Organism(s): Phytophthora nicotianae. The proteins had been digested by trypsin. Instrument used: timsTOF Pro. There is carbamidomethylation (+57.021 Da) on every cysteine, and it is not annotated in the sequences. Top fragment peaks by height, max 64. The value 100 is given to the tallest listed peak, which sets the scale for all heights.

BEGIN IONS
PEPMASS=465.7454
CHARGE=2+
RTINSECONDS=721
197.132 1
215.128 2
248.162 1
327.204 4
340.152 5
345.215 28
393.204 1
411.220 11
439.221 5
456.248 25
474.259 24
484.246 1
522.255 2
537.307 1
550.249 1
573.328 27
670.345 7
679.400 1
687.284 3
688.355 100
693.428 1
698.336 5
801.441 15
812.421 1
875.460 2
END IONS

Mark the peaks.
y2 248.162, y3 345.215, y4 474.259, y5 573.328, y6 688.355, y7 801.441, y3-H2O 327.204, y4-H2O 456.248, y6-H2O 670.345, b3-H2O 340.152, b4-H2O 439.221

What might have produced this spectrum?
1. ELDVEPTK (high)

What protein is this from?
NAD-dependent epimerase/dehydratase domain-containing protein (L914_06019, W2JCI6), residues 347 to 354 (not unique: other genes encoding it, 2).

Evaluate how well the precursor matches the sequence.
The expected m/z is 465.7426, making the error +6.1 ppm.